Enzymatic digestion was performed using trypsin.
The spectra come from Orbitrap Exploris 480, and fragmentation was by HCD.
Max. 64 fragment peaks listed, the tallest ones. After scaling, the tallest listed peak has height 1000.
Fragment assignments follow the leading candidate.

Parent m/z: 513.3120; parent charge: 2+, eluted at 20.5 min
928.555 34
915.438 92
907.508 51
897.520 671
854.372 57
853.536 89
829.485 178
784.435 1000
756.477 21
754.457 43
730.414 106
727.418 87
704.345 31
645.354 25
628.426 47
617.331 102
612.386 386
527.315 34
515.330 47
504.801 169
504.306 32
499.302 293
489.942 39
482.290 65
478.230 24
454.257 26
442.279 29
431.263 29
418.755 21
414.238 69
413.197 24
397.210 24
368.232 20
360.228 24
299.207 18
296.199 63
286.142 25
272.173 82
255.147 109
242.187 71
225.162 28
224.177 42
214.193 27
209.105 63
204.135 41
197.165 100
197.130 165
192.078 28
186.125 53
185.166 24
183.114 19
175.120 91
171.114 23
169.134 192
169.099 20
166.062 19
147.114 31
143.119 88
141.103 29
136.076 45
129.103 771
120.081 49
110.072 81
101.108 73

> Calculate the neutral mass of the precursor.
In daltons, 1024.609, from (m/z − 1.00728) × 2.

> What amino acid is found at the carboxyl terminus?
Arginine (R).

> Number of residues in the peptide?
The peptide has 10 residues.

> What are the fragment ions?
y1 +R 175.120 | y2 +P 272.173 | y4 +GI 442.279 | y5 +G 499.302 | y6 +I 612.386 | y7 +D 727.418 | y8 +G 784.435 | y9 +L 897.520 | b2 +KL 242.187 | b3 +G 299.207 | b4 +D 414.238 | b8 754.457 | y2-17 255.147 | y3-17 368.232 | b2-18 224.177 | b2-17 225.162 | b4-17 397.210 | a1 101.108 | a2 214.193 | parent-18^2 504.306 | parent-17^2 504.801 | internal-LG-28 143.119 | internal-LG 171.114 | internal-LGD 286.142

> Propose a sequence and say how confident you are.
- KLGDIGGIPR	firm

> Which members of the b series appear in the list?
b2, b3, b4 and b8.

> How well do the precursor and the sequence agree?
The theoretical m/z is 513.3087, which gives an error of +6.3 ppm.